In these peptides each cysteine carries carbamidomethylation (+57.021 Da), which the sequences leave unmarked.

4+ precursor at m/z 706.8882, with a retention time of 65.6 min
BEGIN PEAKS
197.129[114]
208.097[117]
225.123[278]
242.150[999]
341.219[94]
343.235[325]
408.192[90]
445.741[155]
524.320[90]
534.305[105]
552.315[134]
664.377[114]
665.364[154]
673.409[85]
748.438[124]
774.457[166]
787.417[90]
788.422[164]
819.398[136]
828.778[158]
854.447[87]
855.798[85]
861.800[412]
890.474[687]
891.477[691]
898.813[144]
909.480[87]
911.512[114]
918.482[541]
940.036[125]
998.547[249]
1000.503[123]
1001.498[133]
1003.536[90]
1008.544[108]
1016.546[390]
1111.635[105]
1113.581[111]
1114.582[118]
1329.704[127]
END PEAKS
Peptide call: LQVTLTHPVPYFVSMLSHTAMKPVK
Certainty: 99%
Lower-ranked matches: nothing close
Mods: none | Monoisotopic mass: 2823.5179 Da | Share of listed intensity explained: 57% | Protein match: Oligopeptide ABC transporter substrate-binding protein OppA (GPY51_16495, A0A6L9JM20) | Organism: Photorhabdus laumondii | Stretches of unproven order: L1-Q2, T4-H7, P8-V9, P10-Y11, F12-V13, S14-M15, A20-K22, P23-K25
Interpreted peaks: 197.13 [int PV]; 225.12 [b(2)-NH3]; 242.15 [b(2)]; 341.22 [b(3)]; 343.24 [y(3)]; 408.19 [int PYF]; 665.36 [y(12)++]; 673.41 [y(6)]; 774.46 [y(7)]; 788.42 [y(14)++]; 828.78 [y(22)+++]; 861.80 [y(23)+++]; 909.48 [y(16)-H2O++]; 911.51 [y(8)]; 918.48 [y(16)++]; 998.55 [y(9)]; 1016.55 [y(18)++]; 1111.64 [y(10)]; 1329.70 [y(12)]

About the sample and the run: This sample is of Photorhabdus laumondii origin. The digest was prepared with trypsin. Acquisition was done on Q Exactive.